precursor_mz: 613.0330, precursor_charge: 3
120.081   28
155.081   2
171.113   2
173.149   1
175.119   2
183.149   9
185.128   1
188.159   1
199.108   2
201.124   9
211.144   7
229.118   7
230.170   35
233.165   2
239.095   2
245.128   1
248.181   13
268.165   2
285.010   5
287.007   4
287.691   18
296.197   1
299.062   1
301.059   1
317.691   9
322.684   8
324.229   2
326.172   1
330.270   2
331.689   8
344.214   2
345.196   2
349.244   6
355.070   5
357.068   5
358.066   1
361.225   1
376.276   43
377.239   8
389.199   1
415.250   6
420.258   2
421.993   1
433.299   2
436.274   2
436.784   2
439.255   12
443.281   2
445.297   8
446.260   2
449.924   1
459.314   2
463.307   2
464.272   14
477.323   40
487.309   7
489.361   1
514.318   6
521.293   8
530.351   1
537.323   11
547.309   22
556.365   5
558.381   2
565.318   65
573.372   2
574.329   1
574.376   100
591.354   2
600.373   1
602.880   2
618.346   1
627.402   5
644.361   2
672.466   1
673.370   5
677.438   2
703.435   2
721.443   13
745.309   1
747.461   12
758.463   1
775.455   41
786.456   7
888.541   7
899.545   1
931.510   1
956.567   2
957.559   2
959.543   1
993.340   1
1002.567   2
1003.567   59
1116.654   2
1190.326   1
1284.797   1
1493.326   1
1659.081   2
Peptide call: [TMT6plex]-FSTPILDLFPTK[TMT6plex], probability 0.99
Calculated monoisotopic mass: 1836.0803 Da | Mass error: -1.7 ppm | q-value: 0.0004 | Protein match: Zinc finger protein Rlf (RLF, Q13129) | Protein positions: 1893-1904 | Neutral mass: 1836.077 Da | Order taken from the database: P4-I5
Ions assigned: 574.376: y3; 565.318: b3; 1003.567: b7; 376.276: y1; 775.455: b5; 477.323: y2; 230.170: tag ion; 120.081: imm. F; 547.309: b3-18; 287.691: y3(2+); 464.272: b2; 721.443: y4; 747.461: a5; 439.255: int. PILD; 537.323: a3; 183.149: int. PI-28; 201.124: int. LD-28; 377.239: b1; 211.144: int. PI; 229.118: int. LD; 888.541: b6; 349.244: a1; 556.365: y3-18; 171.113: int. TP-28; 644.361: b4-18; 1116.654: b8; 703.435: y4-18; 436.274: a2; 446.260: b2-18; 199.108: int. TP; 459.314: y2-18; 324.229: int. PIL; 245.128: int. FP; 361.225: y4(2+)

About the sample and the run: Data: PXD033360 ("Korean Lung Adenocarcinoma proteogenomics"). The sample was obtained from Homo sapiens. Sample details: material: lung tissue; clinical group: never-smoker lung adenocarcinoma without EGFR or ALK alteration; extract: tryptic peptides, high-pH reversed-phase fraction, global proteome; fraction: 3. The protease here was trypsin. Spectra from Q Exactive, fragmentation method HCD.